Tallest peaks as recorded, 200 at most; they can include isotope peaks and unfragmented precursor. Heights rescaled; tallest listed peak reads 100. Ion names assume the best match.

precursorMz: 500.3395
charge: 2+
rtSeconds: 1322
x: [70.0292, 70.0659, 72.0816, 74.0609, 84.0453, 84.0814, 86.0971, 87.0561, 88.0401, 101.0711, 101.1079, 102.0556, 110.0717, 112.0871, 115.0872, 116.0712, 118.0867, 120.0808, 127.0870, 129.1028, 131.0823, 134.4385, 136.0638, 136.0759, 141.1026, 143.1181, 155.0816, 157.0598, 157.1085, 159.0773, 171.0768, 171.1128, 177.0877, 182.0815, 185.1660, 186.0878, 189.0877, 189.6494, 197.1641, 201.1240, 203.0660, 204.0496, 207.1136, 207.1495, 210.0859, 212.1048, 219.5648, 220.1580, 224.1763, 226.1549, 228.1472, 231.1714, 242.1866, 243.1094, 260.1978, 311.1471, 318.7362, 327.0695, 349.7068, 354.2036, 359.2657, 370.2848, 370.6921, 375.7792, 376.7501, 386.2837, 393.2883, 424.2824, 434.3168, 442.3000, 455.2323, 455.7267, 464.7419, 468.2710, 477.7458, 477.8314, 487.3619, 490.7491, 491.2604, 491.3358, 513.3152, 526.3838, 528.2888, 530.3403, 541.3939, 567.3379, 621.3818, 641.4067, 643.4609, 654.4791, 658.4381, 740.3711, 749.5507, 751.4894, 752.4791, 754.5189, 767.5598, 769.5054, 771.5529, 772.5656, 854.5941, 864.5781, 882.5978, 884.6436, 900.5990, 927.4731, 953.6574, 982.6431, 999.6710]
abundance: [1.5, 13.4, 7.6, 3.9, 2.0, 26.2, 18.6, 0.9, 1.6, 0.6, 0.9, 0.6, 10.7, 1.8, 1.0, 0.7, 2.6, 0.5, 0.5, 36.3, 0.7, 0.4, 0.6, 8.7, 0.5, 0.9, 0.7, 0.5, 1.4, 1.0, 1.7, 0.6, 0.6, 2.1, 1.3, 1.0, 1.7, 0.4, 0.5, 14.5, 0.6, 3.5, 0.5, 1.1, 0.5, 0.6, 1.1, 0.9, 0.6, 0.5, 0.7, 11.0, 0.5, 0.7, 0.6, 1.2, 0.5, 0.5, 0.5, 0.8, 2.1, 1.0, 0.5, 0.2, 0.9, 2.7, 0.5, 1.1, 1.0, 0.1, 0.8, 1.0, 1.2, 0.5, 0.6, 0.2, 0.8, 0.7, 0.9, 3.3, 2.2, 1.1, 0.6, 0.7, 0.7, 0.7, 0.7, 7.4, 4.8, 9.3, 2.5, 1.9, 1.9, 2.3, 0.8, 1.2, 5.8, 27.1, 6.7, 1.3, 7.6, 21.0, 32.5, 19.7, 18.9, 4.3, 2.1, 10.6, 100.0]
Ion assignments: 72.08 -> imm(V) | 84.08 -> imm(K-NH3) | 86.10 -> imm(L/I) | 88.04 -> a1 | 101.11 -> imm(K) | 112.09 -> imm(R-NH3) | 118.09 -> y1 | 201.12 -> a2 | 231.17 -> y2 | 359.27 -> y3 | 370.28 -> int(KKL) | 386.28 -> y6++ | 434.32 -> y7-NH3++ | 487.36 -> y4 | 491.34 -> parent-H2O++ | 513.32 -> b4 | 526.38 -> int(LKRK) | 541.39 -> int(KRKK) | 641.41 -> b5 | 643.46 -> y5 | 751.49 -> b6-H2O | 752.48 -> b6-NH3 | 754.52 -> y6-NH3 | 769.51 -> b6 | 771.55 -> y6 | 854.59 -> a7 | 864.58 -> b7-H2O | 882.60 -> b7 | 884.64 -> y7 | 999.67 -> parent
Potential peptides:
  DLKRKKLV 0.99
Modified residues: none
Chemical formula: C45H86N14O11
Error: +4.4 ppm
Intensity explained: 64%
Protein's organism: Homo sapiens
Observed mass: 998.664 Da
Stretches of unproven order: none

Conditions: In terms of species, the sample is from Homo sapiens. The sample: extract: MHC class I immunoprecipitated peptides. No protease digestion was performed before the peptides were measured. MS/MS acquired on orbitrap.